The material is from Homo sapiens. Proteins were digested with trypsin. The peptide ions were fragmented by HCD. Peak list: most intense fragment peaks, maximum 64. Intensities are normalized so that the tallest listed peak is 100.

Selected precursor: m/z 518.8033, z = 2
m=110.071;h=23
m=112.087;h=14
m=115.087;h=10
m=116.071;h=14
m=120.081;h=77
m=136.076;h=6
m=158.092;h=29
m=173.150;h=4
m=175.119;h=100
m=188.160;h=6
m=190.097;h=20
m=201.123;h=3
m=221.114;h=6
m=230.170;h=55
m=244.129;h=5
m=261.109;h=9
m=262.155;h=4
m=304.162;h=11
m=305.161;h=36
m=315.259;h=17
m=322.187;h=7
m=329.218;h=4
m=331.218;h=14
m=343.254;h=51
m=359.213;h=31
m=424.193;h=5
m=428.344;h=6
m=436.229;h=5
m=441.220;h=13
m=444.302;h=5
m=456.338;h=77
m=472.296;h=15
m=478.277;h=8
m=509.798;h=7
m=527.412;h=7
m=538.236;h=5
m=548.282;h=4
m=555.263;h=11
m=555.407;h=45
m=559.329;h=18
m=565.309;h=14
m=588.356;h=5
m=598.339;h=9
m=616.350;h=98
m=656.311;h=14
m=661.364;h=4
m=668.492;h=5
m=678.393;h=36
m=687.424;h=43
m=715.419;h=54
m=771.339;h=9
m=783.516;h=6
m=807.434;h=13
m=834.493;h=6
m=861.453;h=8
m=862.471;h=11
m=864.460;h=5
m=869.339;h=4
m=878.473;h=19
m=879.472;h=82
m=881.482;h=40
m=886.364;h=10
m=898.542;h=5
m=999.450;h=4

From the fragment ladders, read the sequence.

Precursor at m/z 518.8033 and 2+, hence neutral mass 1035.592 Da.

Series: y; read from: C-terminus; start: water plus a proton (19.018):
y1 175.119: +156.101 = R
y2 322.187: +147.068 = F
y? 478.277: +156.090 = a gap consistent with R, or G + V
y? 565.309: +87.032 = S
y? 678.393: +113.084 = L/I
The last y ion falls 358.21 short of MH+, which corresponds to E with the terminal +229.16

b ions: N-terminus first, starting mass one proton (1.007):
b1 359.213: +358.206 = E with the terminal +229.16
b2 472.296: +113.083 = L/I
b3 559.329: +87.033 = S
b4 616.350: +57.021 = G
b5 715.419: +99.069 = V
Delta (MH+ - H2O - last b): 303.17 = a gap consistent with F + R

The peptide assignment is (+229.16)-ELSGVFR, for which the calculated mass is 1035.592 Da. These steps cannot tell L from I.

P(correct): 0.99
Explained peaks:
- R-NH3 immonium, 112.09
- F immonium, 120.08
- y_1-NH3, 158.09
- y_1, 175.12
- int(LS), 201.12
- whole tag, 230.17
- int(SGV), 244.13
- y_2-NH3, 305.16
- y_2, 322.19
- a_1, 331.22
- b_1, 359.21
- a_2, 444.30
- b_2, 472.30
- y_4, 478.28
- parent-H2O^2+, 509.80
- y_5-NH3, 548.28
- b_3, 559.33
- y_5, 565.31
- a_4, 588.36
- b_4-H2O, 598.34
- b_4, 616.35
- y_6-NH3, 661.36
- y_6, 678.39
- a_5, 687.42
- b_5, 715.42